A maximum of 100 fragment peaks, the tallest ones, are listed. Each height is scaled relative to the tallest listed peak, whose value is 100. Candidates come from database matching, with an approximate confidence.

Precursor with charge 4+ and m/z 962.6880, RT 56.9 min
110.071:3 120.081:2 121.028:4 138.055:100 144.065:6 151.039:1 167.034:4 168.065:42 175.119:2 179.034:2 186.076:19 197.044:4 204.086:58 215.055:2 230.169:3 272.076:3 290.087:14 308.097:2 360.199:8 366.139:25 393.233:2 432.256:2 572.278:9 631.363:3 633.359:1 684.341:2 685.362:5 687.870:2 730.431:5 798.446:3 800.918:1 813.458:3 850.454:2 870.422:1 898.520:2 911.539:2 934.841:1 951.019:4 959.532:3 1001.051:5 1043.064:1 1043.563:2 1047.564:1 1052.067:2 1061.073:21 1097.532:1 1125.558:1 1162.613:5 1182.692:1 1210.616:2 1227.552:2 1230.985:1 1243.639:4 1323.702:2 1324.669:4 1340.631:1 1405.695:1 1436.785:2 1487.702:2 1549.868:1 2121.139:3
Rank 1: [TMT6plex]-YTGN[Glycan:HexNAc4Hex5NeuGc1]ASALLILPDQGR
Confidence in the match: fairly confident
Other possibilities: n/a
Mods: a TMT 6/10/11-plex tag on the N-terminus and an N-glycan of composition HexNAc4Hex5NeuGc1 on N4 | Order taken from the database: T2-A5, S6-L8, P12-D13, Q14-G15
Interpreted peaks: 175.12 y1 | 360.20 y3 | 572.28 y5 | 685.36 y6 | 798.45 y7 | 911.54 y8 | 1182.69 y11 | 393.23 b1 | 138.06 oxonium HexNAc fragment | 144.07 oxonium HexNAc fragment | 168.07 oxonium HexNAc-2H2O | 186.08 oxonium HexNAc-H2O | 204.09 oxonium HexNAc | 290.09 oxonium NeuGc-H2O | 308.10 oxonium NeuGc | 366.14 oxonium HexHexNAc | 959.53 Y0^2+ | 1061.07 Y1^2+ | 1162.61 Y2^2+ | 1243.64 Y3^2+ | 1324.67 Y4^2+ | 1405.70 Y5^2+ | 2121.14 Y1 | 230.17 intact tag

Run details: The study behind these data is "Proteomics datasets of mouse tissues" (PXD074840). Organism: Mus musculus. Recorded for this sample: strain: C57BL/6N; sex: male and female mixed in TMT set. Cleaved with trypsin. Note that the data were acquired on Orbitrap Exploris 240 with HCD fragmentation.